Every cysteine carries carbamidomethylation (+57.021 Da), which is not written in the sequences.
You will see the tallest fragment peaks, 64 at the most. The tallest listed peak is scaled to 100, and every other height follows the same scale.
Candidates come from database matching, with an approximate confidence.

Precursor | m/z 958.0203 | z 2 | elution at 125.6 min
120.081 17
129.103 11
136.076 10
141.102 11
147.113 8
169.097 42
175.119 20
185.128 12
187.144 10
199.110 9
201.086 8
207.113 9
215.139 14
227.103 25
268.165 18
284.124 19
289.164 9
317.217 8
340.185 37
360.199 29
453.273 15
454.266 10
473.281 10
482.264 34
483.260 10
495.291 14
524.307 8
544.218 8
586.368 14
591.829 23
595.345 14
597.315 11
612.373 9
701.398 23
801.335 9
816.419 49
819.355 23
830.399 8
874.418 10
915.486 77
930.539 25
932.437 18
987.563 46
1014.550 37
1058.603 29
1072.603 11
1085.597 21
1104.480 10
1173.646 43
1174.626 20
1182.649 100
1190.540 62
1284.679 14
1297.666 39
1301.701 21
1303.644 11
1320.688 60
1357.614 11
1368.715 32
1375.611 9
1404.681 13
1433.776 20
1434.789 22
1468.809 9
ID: AAPELIFDAGPGELFVIR
Confidence: 0.90
Could also be: none
Molecular formula: C90H139N21O25 | Theoretical neutral mass: 1914.0251 Da | Mass error: +0.5 ppm | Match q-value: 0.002 | Precursor neutral mass: 1914.026 Da
Peak labels:
mz,ion
175.119,y1+
930.539,y8+
987.563,y9+
1058.603,y10+
1173.646,y11+
1320.688,y12+
1433.776,y13+
482.264,b5+
595.345,b6+
454.266,a5+
284.124,int. PGE
340.185,int. PEL
453.273,int. PELI
120.081,Imm-F
1434.789,y13+ isotope

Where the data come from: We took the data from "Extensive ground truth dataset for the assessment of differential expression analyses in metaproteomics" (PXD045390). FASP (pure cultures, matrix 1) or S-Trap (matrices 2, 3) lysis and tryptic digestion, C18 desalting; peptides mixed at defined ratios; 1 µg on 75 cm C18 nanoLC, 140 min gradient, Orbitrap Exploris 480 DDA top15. For digestion, trypsin was used. Peptides were fragmented with HCD and the spectra were recorded on Orbitrap Exploris 480.